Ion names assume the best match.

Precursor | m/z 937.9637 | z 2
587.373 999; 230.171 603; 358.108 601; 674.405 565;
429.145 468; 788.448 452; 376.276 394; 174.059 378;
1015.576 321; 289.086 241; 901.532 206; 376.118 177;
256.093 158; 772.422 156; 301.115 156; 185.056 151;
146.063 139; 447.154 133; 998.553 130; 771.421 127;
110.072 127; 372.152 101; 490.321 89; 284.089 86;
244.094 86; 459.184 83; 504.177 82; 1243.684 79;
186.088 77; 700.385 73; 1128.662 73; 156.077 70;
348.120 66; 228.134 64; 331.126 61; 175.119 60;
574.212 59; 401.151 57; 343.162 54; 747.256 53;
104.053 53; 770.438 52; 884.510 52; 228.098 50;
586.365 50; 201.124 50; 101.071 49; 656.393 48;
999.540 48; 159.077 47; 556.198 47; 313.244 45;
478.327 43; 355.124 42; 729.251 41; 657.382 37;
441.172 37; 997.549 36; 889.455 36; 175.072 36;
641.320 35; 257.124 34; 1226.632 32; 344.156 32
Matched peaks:
mz,ion
376.276,y1
490.321,y2
587.373,y3
674.405,y4
788.448,y5
901.532,y6
1015.576,y7
1128.662,y8
1243.684,y9
174.059,b1
289.086,b2
376.118,b3
447.154,b4
504.177,b5
747.256,b7
656.393,y4-H2O
657.382,y4-NH3
770.438,y5-H2O
771.421,y5-NH3
884.510,y6-NH3
998.553,y7-NH3
358.108,b3-H2O
429.145,b4-H2O
729.251,b7-H2O
146.063,a1
348.120,a3
159.077,int(SA)
186.088,int(GQ)
228.134,int(IN)
244.094,int(QD)
257.124,int(AGQ)
301.115,int(GQD)
331.126,int(DSAG)
343.162,int(DIN)
344.156,int(SAGQ)
372.152,int(AGQD)
101.071,imm. Q
104.053,imm. M
230.171,tag ion
ID: (+42.01)-MDSAGQDINLNSPNK(+229.16) (99%)
Modifications: acetylation on the N-terminus and a TMT 6/10/11-plex tag on K15
Elemental formula: C74[13C]4H128N21[15N]O29S
Calculated monoisotopic mass: 1873.9043 Da
Explained intensity: 82%
From protein: Tumor protein D54 (TPD52L2, O43399)
Protein positions: 1-15
Residues whose order the peaks leave open: none

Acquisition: The sample under study is from Homo sapiens. Experimental condition: run type: fraction series; material: synovial tissue; mixed groups: rheumatoid arthritis pools and osteoarthritis pools; extract: high pH reversed-phase peptide fraction. Digestion protease: trypsin. Acquired on Q Exactive with HCD.